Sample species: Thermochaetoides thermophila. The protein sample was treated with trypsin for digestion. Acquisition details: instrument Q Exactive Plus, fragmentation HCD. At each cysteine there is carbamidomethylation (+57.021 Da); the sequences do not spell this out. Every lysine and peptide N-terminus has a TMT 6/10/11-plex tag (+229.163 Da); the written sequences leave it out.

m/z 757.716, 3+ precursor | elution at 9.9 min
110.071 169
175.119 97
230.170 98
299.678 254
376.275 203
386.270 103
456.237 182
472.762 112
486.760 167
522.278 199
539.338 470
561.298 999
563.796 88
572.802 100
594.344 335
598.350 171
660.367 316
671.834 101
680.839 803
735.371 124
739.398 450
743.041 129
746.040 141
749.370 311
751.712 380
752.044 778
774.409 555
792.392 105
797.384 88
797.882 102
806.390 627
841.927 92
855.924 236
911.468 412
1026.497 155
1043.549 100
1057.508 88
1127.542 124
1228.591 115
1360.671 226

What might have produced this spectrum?
RPDCTLATTDHNVPTTSR - 99%

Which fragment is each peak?
110.071 imm H; 175.119 y_1; 230.170 intact tag; 299.678 b_3++; 386.270 b_1; 456.237 y_8++; 486.760 b_6++; 522.278 b_7++; 561.298 y_5; 563.796 b_8-H2O++; 572.802 b_8++; 598.350 b_3; 660.367 y_6; 671.834 b_10-H2O++; 680.839 b_10++; 749.370 b_11++; 751.712 p-H2O+++; 752.044 p-NH3+++; 774.409 y_7; 797.384 b_12-H2O++; 797.882 b_12-NH3++; 806.390 b_12++; 855.924 b_13++; 911.468 y_8; 1026.497 y_9; 1043.549 b_7; 1127.542 y_10; 1228.591 y_11; 1360.671 b_10